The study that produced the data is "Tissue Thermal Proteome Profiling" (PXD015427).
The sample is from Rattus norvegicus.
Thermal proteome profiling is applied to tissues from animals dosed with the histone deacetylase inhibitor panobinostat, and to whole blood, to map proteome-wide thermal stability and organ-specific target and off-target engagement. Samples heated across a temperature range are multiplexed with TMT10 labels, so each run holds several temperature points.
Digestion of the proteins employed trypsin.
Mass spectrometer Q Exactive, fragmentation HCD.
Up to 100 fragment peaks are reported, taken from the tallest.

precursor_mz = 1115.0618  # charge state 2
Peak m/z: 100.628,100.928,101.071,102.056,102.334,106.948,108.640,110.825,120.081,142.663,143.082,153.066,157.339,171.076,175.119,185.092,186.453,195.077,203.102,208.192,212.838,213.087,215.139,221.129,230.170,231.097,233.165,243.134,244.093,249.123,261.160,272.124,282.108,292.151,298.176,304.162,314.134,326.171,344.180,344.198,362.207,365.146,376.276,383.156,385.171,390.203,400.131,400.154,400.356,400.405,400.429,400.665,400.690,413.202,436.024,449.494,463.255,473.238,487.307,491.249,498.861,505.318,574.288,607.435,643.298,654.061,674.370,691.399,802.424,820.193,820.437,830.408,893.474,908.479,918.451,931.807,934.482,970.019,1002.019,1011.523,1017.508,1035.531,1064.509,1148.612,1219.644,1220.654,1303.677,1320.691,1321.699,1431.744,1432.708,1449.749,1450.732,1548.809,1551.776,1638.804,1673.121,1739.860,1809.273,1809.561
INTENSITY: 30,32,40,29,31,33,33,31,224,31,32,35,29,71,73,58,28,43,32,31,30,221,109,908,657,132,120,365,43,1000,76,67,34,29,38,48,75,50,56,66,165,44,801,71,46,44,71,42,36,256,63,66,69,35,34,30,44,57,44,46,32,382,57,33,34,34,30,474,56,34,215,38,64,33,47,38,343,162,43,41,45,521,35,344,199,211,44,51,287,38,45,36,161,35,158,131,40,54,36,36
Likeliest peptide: TFLETSTETALTNEWEK[+229.1629] (confidence 0.99)
Formula: C96[13C]4H154N21[15N]O35; Theoretical neutral mass: 2228.1051 Da; Share of listed intensity explained: 70%; Observed mass: 2228.109 Da; Residues whose order the peaks leave open: T1-F2, T5-T7
Labelled peaks: 102.056 [Imm-E] | 120.081 [Imm-F] | 203.102 [internal ET-CO] | 213.087 [internal ET-H2O] | 215.139 [internal LT] | 221.129 [a2] | 230.170 [tag ion] | 231.097 [internal ET] | 233.165 [internal FL-CO] | 243.134 [internal LE] | 244.093 [internal NE] | 249.123 [b2] | 261.160 [internal FL] | 326.171 [internal LET-H2O] | 344.180 [internal LET] | 344.198 [b3-H2O] | 362.207 [b3] | 376.276 [y1] | 390.203 [internal FLE] | 463.255 [a4] | 473.238 [b4-H2O] | 487.307 [y2-H2O] | 491.249 [b4] | 505.318 [y2] | 574.288 [b5-H2O] | 674.370 [y3-NH3] | 691.399 [y3] | 802.424 [y4-H2O] | 820.437 [y4] | 934.482 [y5] | 1035.531 [y6] | 1148.612 [y7] | 1219.644 [y8] | 1220.654 [y8 iso1] | 1303.677 [y9-NH3] | 1320.691 [y9] | 1431.744 [y10-H2O] | 1432.708 [y10-NH3] | 1449.749 [y10]